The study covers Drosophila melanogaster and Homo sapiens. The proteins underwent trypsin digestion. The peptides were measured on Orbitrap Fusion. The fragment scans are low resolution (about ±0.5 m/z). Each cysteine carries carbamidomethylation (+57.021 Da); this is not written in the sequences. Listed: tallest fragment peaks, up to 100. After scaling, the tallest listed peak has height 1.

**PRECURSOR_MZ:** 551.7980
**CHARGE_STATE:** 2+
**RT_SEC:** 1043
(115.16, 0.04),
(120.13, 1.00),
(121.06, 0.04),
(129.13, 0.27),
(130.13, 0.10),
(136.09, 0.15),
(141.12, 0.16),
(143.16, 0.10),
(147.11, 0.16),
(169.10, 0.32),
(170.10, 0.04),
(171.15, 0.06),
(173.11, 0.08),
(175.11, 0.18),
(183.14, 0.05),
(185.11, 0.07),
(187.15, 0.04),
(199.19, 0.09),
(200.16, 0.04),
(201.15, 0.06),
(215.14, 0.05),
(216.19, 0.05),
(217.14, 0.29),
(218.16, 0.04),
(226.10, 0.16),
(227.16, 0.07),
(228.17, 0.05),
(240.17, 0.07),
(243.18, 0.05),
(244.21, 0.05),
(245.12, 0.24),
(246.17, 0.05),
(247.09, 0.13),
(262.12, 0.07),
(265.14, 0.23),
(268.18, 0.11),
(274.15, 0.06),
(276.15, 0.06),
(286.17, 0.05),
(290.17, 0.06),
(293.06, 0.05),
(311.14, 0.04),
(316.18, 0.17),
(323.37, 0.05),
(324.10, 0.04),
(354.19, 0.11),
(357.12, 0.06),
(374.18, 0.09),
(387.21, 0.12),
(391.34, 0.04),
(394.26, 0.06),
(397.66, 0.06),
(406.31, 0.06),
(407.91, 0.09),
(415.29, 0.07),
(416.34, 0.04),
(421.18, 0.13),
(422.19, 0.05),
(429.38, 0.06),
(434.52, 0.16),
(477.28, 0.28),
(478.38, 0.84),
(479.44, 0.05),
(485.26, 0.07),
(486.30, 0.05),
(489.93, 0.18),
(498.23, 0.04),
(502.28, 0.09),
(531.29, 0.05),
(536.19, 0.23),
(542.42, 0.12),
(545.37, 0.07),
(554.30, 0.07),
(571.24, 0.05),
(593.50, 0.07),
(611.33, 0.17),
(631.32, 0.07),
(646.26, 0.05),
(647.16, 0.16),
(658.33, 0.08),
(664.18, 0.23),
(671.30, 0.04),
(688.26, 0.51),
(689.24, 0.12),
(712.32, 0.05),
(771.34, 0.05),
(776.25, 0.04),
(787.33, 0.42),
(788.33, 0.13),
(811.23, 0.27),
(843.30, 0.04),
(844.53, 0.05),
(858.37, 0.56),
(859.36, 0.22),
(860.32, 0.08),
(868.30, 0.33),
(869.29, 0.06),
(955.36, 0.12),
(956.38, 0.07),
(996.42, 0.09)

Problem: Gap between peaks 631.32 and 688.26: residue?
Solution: That is a gap of 56.94, so it matches glycine (G) (residue mass 57.02).

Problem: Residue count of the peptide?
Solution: It contains 10 residues.

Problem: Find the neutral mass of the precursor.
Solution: 1101.581 Da = 2 × (m/z − 1.00728).

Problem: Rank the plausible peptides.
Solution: FPAVGEQNIK - 0.99

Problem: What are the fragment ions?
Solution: {"129.13": "y1-H2O+", "147.11": "y1+", "217.14": "a2+", "243.18": "y2-NH3+", "245.12": "b2+", "316.18": "b3+", "374.18": "y3+", "387.21": "a4+", "415.29": "b4+", "478.38": "y9++", "485.26": "y4-NH3+", "502.28": "y4+", "631.32": "y5+", "671.30": "y6-NH3+", "688.26": "y6+", "689.24": "y6+ M+1", "712.32": "b7-NH3+", "787.33": "y7+", "788.33": "y7+ M+1", "843.30": "b8+", "858.37": "y8+", "859.36": "y8+ M+1", "955.36": "y9+"}

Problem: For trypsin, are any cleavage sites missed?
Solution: No site was missed.

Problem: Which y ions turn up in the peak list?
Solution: y1, y3, y4, y5, y6, y7, y8 and y9.

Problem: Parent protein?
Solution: UDP-N-acetylglucosamine--peptide N-acetylglucosaminyltransferase 110 kDa subunit (sxc, Q7KJA9, Drosophila melanogaster), residues 898 to 907.